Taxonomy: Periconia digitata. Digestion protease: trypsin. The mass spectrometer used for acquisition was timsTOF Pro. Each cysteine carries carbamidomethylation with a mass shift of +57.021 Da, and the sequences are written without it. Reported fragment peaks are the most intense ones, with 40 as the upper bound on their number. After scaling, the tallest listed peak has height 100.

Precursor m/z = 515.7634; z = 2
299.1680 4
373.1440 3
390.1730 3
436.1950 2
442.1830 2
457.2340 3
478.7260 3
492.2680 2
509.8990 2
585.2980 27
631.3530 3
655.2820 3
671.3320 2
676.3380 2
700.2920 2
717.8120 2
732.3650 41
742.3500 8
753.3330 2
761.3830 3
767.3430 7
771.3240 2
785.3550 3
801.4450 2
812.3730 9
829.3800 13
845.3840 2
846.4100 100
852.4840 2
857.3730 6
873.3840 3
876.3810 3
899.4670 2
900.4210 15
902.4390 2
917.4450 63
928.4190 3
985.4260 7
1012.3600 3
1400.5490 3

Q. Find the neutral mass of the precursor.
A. By the relation M = (m/z − 1.00728) × 2, M is 1029.512 Da.

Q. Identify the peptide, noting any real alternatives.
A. LANFAGFYK
Confidence in the match: almost certain, 99%

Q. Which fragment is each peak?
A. {"b3": 299.1680, "internal-NFAG": 390.1730, "y5": 585.2980, "y6": 732.3650, "y7-NH3": 829.3800, "y7": 846.4100, "y8-NH3": 900.4210, "y8": 917.4450}